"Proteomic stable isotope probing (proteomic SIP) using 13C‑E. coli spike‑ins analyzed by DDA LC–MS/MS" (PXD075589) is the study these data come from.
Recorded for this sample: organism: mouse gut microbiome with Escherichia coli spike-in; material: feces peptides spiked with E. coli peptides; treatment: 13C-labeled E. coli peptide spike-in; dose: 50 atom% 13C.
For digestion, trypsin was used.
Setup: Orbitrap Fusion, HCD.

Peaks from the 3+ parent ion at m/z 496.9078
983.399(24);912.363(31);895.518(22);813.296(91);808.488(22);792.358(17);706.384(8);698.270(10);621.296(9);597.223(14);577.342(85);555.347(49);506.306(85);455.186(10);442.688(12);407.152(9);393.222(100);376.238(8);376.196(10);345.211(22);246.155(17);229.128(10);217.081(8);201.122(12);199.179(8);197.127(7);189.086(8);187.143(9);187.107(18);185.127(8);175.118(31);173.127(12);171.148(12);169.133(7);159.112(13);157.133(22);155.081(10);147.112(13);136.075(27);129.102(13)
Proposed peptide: SETHGGEDVAIFAR - 99%
Modifications: none; Elemental formula: C63H97N19O23; Monoisotopic mass: 1487.7005 Da; Precursor mass error: +0.7 ppm; Backbone bonds with an ion: 9 of 13; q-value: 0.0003; Neutral mass: 1487.702 Da; Order not shown by the fragments: S1-E2, T3-H4, G5-E7
Assignments:
- 157.133: internal AI-CO
- 175.118: y_1
- 185.127: internal AI
- 189.086: a_2
- 217.081: b_2
- 229.128: y_2-NH3
- 246.155: y_2
- 376.196: y_3-NH3
- 393.222: y_3
- 407.152: b_8(2+)
- 455.186: b_4
- 506.306: y_4
- 577.342: y_5
- 698.270: b_7
- 813.296: b_8
- 912.363: b_9
- 983.399: b_10
Another precursor seems to contribute: VSGPVPLPTK [z=2] - y_1 147.112, b_2 187.107, y_3 345.211, y_5 555.347, y_8 808.488, y_9 895.518